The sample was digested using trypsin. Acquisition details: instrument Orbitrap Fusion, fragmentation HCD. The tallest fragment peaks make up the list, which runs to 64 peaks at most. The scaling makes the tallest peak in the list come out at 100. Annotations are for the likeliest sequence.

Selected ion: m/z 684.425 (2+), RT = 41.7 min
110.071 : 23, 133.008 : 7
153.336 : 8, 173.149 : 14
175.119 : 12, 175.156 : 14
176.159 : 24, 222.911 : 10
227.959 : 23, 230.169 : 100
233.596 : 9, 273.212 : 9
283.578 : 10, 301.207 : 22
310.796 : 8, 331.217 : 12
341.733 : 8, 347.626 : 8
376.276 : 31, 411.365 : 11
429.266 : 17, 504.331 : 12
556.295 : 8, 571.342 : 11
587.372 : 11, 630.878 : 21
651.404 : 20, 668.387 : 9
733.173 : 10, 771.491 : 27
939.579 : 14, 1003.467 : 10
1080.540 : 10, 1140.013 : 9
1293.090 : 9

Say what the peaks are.
mz,ion
376.276,y1+ +K[+229.1629]
504.331,y2+ +Q
771.491,y5+ +PAV
939.579,y7+ +PA
301.207,b1+ +[+229.1629]-A
429.266,b2+ +Q
273.212,a1+
230.169,intact tag

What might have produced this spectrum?
[+229.1629]-AQPAPAVQK[+229.1629]
Certainty: 99%
Not ruled out: none

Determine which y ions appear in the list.
y1, y2, y5 and y7.

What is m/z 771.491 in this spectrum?
You are looking at y5+ at m/z 771.491, which corresponds to the last 5 residues (PAVQK), charge 1+.